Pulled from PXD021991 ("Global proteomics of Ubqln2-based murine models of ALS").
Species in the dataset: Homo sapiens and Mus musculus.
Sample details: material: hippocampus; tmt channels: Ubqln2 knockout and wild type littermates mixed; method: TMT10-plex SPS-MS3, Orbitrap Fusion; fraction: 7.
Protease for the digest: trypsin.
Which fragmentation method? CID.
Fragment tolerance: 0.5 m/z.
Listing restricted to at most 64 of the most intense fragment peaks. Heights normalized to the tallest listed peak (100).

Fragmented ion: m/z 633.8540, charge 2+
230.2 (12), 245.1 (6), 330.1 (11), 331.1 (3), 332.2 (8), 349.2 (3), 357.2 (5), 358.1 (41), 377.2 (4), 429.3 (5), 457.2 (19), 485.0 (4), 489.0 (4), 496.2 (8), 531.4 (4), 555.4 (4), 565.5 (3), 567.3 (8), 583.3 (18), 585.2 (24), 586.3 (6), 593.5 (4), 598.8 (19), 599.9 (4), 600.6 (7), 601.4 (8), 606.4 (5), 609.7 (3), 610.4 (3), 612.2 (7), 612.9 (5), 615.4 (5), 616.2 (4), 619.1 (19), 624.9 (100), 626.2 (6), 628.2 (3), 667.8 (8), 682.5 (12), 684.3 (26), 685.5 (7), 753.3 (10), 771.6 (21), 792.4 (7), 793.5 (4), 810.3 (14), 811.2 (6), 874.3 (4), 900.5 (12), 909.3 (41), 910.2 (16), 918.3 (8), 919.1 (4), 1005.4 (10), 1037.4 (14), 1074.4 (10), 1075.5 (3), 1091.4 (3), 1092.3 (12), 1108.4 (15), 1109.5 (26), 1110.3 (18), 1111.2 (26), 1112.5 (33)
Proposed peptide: [+229.1629]-QVQVSFSSR (almost certain, 99%)
Modified residues: a TMT 6/10/11-plex tag on the N-terminus; Monoisotopic mass: 1265.6931 Da; Error: +0.3 ppm; Share of listed intensity explained: 56%; Bond coverage: 8 of 8; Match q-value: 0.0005; Precursor neutral mass: 1265.693 Da
Fragment annotation:
  245.1 y2-NH3
  330.1 a1
  349.2 y3
  358.1 b1
  429.3 a2
  457.2 b2
  496.2 y4
  567.3 b3-H2O
  583.3 y5
  585.2 b3
  586.3 b3 isotope
  624.9 precursor-H2O++
  684.3 b4
  753.3 b5-H2O
  771.6 b5
  810.3 y7
  811.2 y7 isotope
  900.5 b6-H2O
  909.3 y8
  910.2 y8 isotope
  918.3 b6
  1005.4 b7
  1074.4 b8-H2O
  1092.3 b8